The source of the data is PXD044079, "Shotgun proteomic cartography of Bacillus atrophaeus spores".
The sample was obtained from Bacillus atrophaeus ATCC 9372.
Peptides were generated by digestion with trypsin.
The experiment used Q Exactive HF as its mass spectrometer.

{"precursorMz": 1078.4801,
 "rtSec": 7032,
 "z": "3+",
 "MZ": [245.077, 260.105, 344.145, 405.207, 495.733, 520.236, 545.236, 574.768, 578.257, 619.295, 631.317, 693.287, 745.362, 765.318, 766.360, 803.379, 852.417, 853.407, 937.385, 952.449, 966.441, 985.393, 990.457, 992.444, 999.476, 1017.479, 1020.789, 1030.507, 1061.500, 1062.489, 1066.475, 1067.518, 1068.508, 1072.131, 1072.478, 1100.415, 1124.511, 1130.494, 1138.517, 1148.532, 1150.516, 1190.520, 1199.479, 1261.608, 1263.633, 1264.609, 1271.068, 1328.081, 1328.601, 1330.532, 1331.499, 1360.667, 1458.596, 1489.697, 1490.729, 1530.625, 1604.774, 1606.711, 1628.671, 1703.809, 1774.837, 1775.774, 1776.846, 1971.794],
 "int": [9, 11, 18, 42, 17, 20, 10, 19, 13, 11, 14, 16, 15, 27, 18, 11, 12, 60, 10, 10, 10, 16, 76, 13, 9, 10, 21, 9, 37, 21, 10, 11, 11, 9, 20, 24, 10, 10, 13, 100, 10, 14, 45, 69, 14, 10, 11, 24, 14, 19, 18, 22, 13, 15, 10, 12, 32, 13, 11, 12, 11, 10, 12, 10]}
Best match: GDYGGKDYEDVMQAVDEVISAHSFVDTER as its M+1 isotope [leaning]; GDYGGKDYEDVMQ(deam)AVDEVISAHSFVDTER [doubtful]
Either deamidation, or the instrument picked a heavier isotope.
From protein: Acylaminoacyl-peptidase (BATR1942_13940, A0ABM5M0R1); Position in protein: 484-512; Neutral mass: 3232.418 Da (M+1 peak)
Assigned peaks under the best match:
| m/z | ion |
|---|---|
| 245.077 | ED internal |
| 260.105 | MQ internal |
| 344.145 | EDV internal |
| 405.207 | y3 |
| 495.733 | y8(2+) |
| 520.236 | y4 |
| 574.768 | y10(2+) |
| 578.257 | b6 |
| 619.295 | y5 |
| 631.317 | y11(2+) |
| 693.287 | b7 |
| 745.362 | y13(2+) |
| 765.318 | b14(2+) |
| 766.360 | y6 |
| 852.417 | y15(2+) |
| 853.407 | y7 |
| 966.441 | y26(3+) |
| 985.393 | b9 |
| 990.457 | y8 |
| 1017.479 | y18(2+) |
| 1061.500 | y9 |
| 1072.131 | p-H2O(3+) |
| 1072.478 | p-NH3(3+) |
| 1100.415 | b10 |
| 1124.511 | y20(2+) |
| 1148.532 | y10 |
| 1190.520 | b22(2+) |
| 1199.479 | b11 |
| 1261.608 | y11 |
| 1328.081 | y23(2+) |
| 1330.532 | b12 |
| 1360.667 | y12 |
| 1458.596 | b13 |
| 1604.774 | y14 |
| 1628.671 | b15 |
| 1703.809 | y15 |
| 1774.837 | y16 |
| 1971.794 | b18 |